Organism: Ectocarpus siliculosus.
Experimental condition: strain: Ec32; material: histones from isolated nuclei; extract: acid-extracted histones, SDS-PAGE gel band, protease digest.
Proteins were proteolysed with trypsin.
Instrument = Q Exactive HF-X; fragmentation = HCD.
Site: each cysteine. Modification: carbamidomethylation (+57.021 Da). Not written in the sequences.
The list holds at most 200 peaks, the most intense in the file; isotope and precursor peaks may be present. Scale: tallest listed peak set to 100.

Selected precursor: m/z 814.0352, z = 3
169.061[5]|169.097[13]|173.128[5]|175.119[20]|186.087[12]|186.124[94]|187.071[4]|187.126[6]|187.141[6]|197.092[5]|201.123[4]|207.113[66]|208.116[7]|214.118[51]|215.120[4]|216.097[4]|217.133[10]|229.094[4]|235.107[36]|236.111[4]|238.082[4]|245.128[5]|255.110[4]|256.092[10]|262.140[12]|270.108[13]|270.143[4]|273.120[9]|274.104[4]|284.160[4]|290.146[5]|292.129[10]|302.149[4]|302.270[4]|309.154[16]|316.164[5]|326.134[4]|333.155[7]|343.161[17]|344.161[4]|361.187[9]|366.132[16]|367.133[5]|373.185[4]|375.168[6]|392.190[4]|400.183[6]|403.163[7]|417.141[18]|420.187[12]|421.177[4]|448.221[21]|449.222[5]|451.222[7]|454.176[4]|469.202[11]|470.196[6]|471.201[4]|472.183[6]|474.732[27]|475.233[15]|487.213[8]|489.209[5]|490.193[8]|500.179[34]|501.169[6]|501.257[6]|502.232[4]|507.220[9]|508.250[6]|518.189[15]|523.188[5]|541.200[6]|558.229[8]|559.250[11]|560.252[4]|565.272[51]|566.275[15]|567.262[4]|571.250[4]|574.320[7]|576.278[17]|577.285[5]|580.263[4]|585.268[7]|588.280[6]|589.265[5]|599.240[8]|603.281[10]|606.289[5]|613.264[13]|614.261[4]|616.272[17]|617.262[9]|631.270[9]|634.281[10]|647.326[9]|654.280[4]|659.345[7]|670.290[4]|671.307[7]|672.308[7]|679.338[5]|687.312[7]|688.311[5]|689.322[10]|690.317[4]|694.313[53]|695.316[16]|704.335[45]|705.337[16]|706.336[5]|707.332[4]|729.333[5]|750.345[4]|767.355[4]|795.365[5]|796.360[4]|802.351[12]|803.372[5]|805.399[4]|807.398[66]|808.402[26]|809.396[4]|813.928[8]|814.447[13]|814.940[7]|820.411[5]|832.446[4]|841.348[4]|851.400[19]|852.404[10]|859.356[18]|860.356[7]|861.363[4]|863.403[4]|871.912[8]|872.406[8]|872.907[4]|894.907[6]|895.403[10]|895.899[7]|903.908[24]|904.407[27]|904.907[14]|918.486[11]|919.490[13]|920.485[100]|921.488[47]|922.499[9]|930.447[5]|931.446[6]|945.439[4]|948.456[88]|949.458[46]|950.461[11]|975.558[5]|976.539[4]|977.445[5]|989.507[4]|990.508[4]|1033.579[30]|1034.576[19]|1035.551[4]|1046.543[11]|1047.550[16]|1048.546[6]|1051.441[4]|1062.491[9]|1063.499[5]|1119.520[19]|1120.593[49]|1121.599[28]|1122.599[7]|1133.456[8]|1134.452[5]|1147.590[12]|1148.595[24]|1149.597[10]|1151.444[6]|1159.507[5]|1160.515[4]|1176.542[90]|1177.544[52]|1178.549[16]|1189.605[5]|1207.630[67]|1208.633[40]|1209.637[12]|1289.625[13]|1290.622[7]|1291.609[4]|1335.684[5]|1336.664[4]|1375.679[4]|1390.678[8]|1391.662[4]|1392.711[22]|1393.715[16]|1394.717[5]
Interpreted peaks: 262.140 = y2 | 448.221 = y3 | 576.278 = y4 | 704.335 = y6 | 851.400 = y7 | 948.456 = y8 | 474.732 = y8 2+ | 1062.491 = y9 | 1119.520 = y10 | 1176.542 = y11 | 1289.625 = y12 | 1390.678 = y13 | 903.908 = y17 2+ | 977.445 = y18 2+ | 214.118 = b2 | 343.161 = b3 | 400.183 = b4 | 487.213 = b5 | 634.281 = b6 | 216.097 = y3-NH3 2+ | 559.250 = y4-NH3 | 687.312 = y6-NH3 | 930.447 = y8-H2O | 1159.507 = y11-NH3 | 580.263 = y11-NH3 2+ | 871.912 = y17-CH4SO 2+ | 894.907 = y17-H2O 2+ | 895.403 = y17-NH3 2+ | 945.439 = y18-CH4SO 2+ | 197.092 = b2-NH3 | 326.134 = b3-NH3 | 469.202 = b5-H2O | 616.272 = b6-H2O | 617.262 = b6-NH3 | 1133.456 = b11-H2O | 186.124 = a2 | 606.289 = a6 | 229.094 = int GGN | 256.092 = int EGS-H2O | 270.108 = int PGD | 274.104 = int EGS | 292.129 = int GSF | 302.149 = int FPG | 373.185 = int PFGA | 417.141 = int PGDM[Oxidation] | 518.189 = int PGDM[Oxidation]T | 187.126 = a2 13C | 215.120 = b2 13C | 344.161 = b3 13C | 449.222 = y3 13C | 475.233 = y8 2+ 13C | 560.252 = y4-NH3 13C | 577.285 = y4 13C | 688.311 = y6-NH3 13C | 705.337 = y6 13C | 706.336 = y6 13C2 | 852.404 = y7 13C | 872.406 = y17-CH4SO 2+ 13C | 872.907 = y17-CH4SO 2+ 13C2 | 895.899 = y17-NH3 2+ 13C | 904.407 = y17 2+ 13C | 904.907 = y17 2+ 13C2 | 949.458 = y8 13C | 950.461 = y8 13C2 | 1063.499 = y9 13C | 1134.452 = b11-H2O 13C | 1160.515 = y11-NH3 13C | 1177.544 = y11 13C | 1178.549 = y11 13C2 | 1290.622 = y12 13C
Candidate peptides: {"NVEGSFPGDM[Oxidation]TIGGNPFGAQWDK": 0.99}
Precursor mass error: +1.5 ppm
Intensity explained: 41%
Cleavages seen: 16 of 22
Neutral mass: 2439.084 Da
Order taken from the database: N1-V2, P7-M10, G18-A19, D22-K23